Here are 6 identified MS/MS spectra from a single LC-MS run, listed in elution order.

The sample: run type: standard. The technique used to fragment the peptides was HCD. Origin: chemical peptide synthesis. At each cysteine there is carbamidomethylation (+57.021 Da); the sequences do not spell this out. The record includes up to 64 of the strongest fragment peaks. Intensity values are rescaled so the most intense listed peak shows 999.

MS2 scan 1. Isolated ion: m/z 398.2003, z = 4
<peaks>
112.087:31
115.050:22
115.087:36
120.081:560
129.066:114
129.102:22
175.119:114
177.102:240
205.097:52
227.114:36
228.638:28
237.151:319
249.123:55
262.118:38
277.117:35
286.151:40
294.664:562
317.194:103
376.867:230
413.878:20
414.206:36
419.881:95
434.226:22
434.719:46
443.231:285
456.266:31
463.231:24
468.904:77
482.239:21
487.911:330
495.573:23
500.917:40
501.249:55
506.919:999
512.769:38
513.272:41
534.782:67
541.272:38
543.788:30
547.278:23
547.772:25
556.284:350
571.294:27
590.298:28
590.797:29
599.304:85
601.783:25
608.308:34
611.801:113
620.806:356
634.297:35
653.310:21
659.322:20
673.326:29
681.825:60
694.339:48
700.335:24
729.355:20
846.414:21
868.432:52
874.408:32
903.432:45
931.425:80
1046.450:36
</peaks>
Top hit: AGGFESRPAEDRAAR (prob. 0.99)
Calculated mass: 1588.7706 Da
Peak annotations:
112.09: Imm-R-17
115.05: internal GG
120.08: Imm-F
129.07: b(2)
175.12: y(1)
177.10: internal GF-28
205.10: internal GF
228.64: y(4)-17^2
237.15: y(4)^2
249.12: internal FE-28
262.12: internal GGF
277.12: internal FE
286.15: y(5)-17^2
294.66: y(5)^2
317.19: y(3)
376.87: y(10)^3
414.21: internal DRAA
419.88: y(11)^3
434.23: y(8)-18^2
434.72: y(8)-17^2
443.23: y(8)^2
456.27: y(4)-17
468.90: y(12)^3
487.91: y(13)^3
506.92: y(14)^3
512.77: y(9)-17^2
513.27: y(9)-17^2+i
556.28: y(10)-17^2
571.29: y(5)-17
620.81: y(11)-17^2
694.34: y(12)-17^2
700.34: y(6)-17
868.43: y(8)-17

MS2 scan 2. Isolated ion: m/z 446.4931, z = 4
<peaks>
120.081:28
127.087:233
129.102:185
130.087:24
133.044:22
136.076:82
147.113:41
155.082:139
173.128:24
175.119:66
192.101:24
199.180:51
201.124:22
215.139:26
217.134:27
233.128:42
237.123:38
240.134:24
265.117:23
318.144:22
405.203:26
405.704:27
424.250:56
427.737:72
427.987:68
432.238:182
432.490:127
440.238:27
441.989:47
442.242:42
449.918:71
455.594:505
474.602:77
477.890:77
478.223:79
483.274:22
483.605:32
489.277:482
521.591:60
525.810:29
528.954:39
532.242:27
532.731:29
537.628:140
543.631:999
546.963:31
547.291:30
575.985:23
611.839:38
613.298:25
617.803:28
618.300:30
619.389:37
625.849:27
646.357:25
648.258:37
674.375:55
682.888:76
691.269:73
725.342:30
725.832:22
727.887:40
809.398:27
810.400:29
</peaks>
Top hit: GPYTPWGQRPRPSKR (prob. 0.85)
Calculated mass: 1781.9438 Da
Peak annotations:
127.09: a(2)
136.08: Imm-Y
155.08: b(2)
175.12: y(1)
215.14: y(5)^3
237.12: internal YT-28
265.12: internal YT
318.14: b(3)
432.24: y(14)^4
432.49: y(14)^4+i
441.99: precursor-18^4
442.24: precursor-18^4+i
455.59: y(11)^3
489.28: y(12)^3
543.63: y(13)^3
575.99: y(14)^3
625.85: y(10)-17^2
674.38: y(11)-17^2
682.89: y(11)^2

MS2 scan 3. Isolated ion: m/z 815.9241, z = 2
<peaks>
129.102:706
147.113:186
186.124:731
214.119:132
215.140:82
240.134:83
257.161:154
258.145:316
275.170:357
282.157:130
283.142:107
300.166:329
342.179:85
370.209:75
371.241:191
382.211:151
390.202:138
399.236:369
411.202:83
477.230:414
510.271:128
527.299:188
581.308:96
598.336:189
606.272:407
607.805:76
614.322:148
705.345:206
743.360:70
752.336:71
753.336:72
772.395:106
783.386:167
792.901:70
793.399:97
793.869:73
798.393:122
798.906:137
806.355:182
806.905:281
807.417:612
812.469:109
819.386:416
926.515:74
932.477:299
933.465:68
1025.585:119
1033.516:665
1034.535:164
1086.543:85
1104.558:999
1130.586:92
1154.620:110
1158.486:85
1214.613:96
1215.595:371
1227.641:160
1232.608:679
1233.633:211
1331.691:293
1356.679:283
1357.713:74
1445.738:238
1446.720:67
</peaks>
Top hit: GKNVQATLNVESDQK (prob. 0.99)
Calculated mass: 1629.8322 Da
Peak annotations:
129.10: y(1)-18
147.11: y(1)
186.12: b(2)
214.12: internal NV
215.14: internal TL
257.16: y(2)-18
258.15: y(2)-17
275.17: y(2)
282.16: b(3)-18
283.14: b(3)-17
300.17: b(3)
342.18: internal NVQ
371.24: a(4)
382.21: b(4)-17
390.20: y(3)
399.24: b(4)
477.23: y(4)
510.27: b(5)-17
527.30: b(5)
581.31: b(6)-17
598.34: b(6)
606.27: y(5)
607.81: y(11)-18^2
705.35: y(6)
806.91: precursor-18^2
807.42: precursor-17^2
812.47: b(8)
819.39: y(7)
926.52: b(9)
932.48: y(8)
1025.59: b(10)
1033.52: y(9)
1086.54: y(10)-18
1104.56: y(10)
1154.62: b(11)
1214.61: y(11)-18
1215.60: y(11)-17
1232.61: y(11)
1331.69: y(12)
1356.68: b(13)
1445.74: y(13)

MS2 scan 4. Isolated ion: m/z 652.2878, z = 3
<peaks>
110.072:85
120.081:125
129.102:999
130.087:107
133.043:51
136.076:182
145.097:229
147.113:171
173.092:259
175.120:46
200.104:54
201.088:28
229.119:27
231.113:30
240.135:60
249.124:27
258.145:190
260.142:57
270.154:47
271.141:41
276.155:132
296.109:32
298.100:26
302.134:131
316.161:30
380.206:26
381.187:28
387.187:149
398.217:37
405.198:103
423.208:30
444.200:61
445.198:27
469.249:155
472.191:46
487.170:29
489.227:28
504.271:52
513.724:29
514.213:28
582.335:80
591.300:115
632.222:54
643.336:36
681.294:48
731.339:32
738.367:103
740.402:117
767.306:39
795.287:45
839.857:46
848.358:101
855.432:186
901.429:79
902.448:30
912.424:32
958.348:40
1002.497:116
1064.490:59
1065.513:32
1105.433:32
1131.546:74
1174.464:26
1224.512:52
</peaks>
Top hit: MKYGNHCYYFSVEEK (prob. 0.99)
Calculated mass: 1953.8390 Da
Peak annotations:
110.07: Imm-H
120.08: Imm-F
129.10: y(1)-18
130.09: y(1)-17
133.04: Imm-C(cam)
136.08: Imm-Y
147.11: y(1)
258.15: y(2)-18
260.14: b(2)
276.16: y(2)
387.19: y(3)-18
405.20: y(3)
423.21: b(3)
472.19: internal YGNH
504.27: y(4)
591.30: y(5)
681.29: y(10)^2
731.34: b(6)
738.37: y(6)
839.86: y(13)-17^2
848.36: y(13)^2
901.43: y(7)
1064.49: y(8)
1224.51: y(9)

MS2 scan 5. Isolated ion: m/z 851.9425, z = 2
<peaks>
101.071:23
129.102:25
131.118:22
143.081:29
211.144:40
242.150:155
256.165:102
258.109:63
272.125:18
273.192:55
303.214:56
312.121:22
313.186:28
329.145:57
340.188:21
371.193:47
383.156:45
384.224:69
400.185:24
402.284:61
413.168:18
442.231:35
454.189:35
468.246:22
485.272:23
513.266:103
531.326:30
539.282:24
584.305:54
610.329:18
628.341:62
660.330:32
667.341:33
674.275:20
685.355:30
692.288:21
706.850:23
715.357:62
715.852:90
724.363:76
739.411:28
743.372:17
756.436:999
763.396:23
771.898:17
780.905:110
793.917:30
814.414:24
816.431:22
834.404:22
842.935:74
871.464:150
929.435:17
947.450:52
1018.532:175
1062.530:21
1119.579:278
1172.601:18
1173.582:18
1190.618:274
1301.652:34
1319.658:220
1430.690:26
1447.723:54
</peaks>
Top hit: AALQEATFDPQEVRK (prob. 0.99)
Calculated mass: 1701.8686 Da
Peak annotations:
101.07: Imm-Q
129.10: y(1)-18
143.08: b(2)
242.15: internal LQ
256.17: b(3)
258.11: internal QE
303.21: y(2)
313.19: internal ALQ
329.15: internal QEA
371.19: internal LQE
384.22: b(4)
402.28: y(3)
442.23: internal ALQE
485.27: a(5)
513.27: b(5)
531.33: y(4)
584.31: b(6)
610.33: internal PQEVR
660.33: y(11)^2
667.34: b(7)-18
685.36: b(7)
715.36: y(12)-18^2
715.85: y(12)-17^2
724.36: y(12)^2
739.41: y(6)-17
756.44: y(6)
771.90: y(13)-18^2
780.91: y(13)^2
814.41: b(8)-18
816.43: y(14)^2
842.94: precursor-18^2
871.46: y(7)
929.44: b(9)-18
947.45: b(9)
1018.53: y(8)
1119.58: y(9)
1172.60: y(10)-18
1173.58: y(10)-17
1190.62: y(10)
1301.65: y(11)-18
1319.66: y(11)
1430.69: y(12)-17
1447.72: y(12)

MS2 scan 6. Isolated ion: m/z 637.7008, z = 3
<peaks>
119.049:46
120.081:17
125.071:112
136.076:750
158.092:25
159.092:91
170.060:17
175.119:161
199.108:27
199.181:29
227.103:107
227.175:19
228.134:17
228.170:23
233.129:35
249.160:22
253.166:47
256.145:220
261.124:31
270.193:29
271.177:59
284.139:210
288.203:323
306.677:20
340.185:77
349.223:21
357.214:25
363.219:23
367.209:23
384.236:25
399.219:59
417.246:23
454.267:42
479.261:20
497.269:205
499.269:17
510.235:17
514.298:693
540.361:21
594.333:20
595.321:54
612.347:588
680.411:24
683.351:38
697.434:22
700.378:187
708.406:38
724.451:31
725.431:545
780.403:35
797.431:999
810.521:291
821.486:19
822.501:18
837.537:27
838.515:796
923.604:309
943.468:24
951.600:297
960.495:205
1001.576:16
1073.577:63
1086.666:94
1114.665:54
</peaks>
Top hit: LRNLDLLIYPWPELR (prob. 0.99)
Calculated mass: 1910.0778 Da
Peak annotations:
136.08: Imm-Y
158.09: y(1)-17
159.09: Imm-W
175.12: y(1)
199.11: internal PE-28
199.18: internal LL-28
227.10: internal PE
227.18: internal LL
228.13: internal NL
233.13: internal YP-28
253.17: b(2)-17
256.15: internal PW-28
261.12: internal YP
270.19: b(2)
271.18: y(2)-17
284.14: internal PW
288.20: y(2)
306.68: b(5)^2
340.19: internal PEL
363.22: b(6)^2
367.21: b(3)-17
384.24: b(3)
399.22: y(6)^2
417.25: y(3)
497.27: y(4)-17
510.24: internal PWPE
514.30: y(4)
594.33: b(5)-18
595.32: b(5)-17
612.35: b(5)
683.35: y(5)-17
697.43: a(6)
700.38: y(5)
708.41: b(6)-17
725.43: b(6)
780.40: y(6)-17
797.43: y(6)
810.52: a(7)
821.49: b(7)-17
838.52: b(7)
923.60: a(8)
943.47: y(7)-17
951.60: b(8)
960.50: y(7)
1073.58: y(8)
1086.67: a(9)
1114.67: b(9)